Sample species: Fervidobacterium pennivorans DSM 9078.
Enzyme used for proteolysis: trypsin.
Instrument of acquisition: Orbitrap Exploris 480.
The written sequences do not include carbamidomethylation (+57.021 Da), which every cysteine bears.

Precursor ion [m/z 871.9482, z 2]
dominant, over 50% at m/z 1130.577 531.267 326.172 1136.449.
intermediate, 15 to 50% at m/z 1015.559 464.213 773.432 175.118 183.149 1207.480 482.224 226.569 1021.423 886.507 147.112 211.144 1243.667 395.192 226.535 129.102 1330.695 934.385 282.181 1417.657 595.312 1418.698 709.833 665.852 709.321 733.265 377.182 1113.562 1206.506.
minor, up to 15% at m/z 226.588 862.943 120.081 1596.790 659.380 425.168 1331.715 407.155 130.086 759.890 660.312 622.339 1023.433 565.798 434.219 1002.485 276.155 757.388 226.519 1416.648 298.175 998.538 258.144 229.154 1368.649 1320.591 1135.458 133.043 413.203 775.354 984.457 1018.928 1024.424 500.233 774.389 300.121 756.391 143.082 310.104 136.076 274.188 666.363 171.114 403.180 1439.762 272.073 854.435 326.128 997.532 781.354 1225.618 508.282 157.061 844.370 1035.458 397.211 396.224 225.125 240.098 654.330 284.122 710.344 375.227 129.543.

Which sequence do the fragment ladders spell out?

The 2+ precursor at m/z 871.9482 corresponds to a neutral mass of 1741.882 Da.

y series, read from the C-terminus, beginning at water plus a proton (19.018):
y1 147.112: +128.094 = K
y2 276.155: +129.043 = E
y3 375.227: +99.072 = V
y5 659.380: +284.153 = perhaps Q + R (order unknown)
y6 773.432: +114.052 = N
y7 886.507: +113.075 = L/I
y8 1015.559: +129.052 = E
y9 1130.577: +115.018 = D
y10 1243.667: +113.090 = L/I
y11 1330.695: +87.028 = S
Gap from the last y ion to MH+: 412.19 = residues not identified by this step

b series, reading in from the N-terminus, initial value a proton (1.007):
b? 225.125: +224.118 = residues not identified by this step
b? 326.172: +101.047 = T
b? 413.203: +87.031 = S
b? 500.233: +87.030 = S
b? 1596.790: +1096.557 = residues not identified by this step
Subtract the last b ion from the whole peptide (MH+, less water): 128.09 = K

So far the sequence reads <224.118>TSSLDELN<284.153>VEK, with masses in place of the unread parts. Any L could be I.

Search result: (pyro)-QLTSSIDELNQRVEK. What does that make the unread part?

(pyro)-QL weighs 224.116, for the gap of 224.118.
QR weighs 284.160, for the gap of 284.153.
The peptide's calculated mass is 1741.885 Da.

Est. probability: 99%
Annotation:
129.102	y(1)-H2O
130.086	y(1)-NH3
147.112	y(1)
225.125	b(2)
258.144	y(2)-H2O
276.155	y(2)
298.175	a(3)
326.172	b(3)
375.227	y(3)
395.192	b(4)-H2O
403.180	internal-SSID
413.203	b(4)
482.224	b(5)-H2O
500.233	b(5)
508.282	y(8)++
565.798	y(9)++
595.312	b(6)-H2O
622.339	y(10)++
659.380	y(5)
665.852	y(11)++
710.344	b(7)-H2O
756.391	y(6)-NH3
759.890	y(13)++
773.432	y(6)
862.943	prec-H2O++
886.507	y(7)
997.532	y(8)-H2O
998.538	y(8)-NH3
1015.559	y(8)
1113.562	y(9)-NH3
1130.577	y(9)
1243.667	y(10)
1330.695	y(11)
1368.649	b(12)
1596.790	b(14)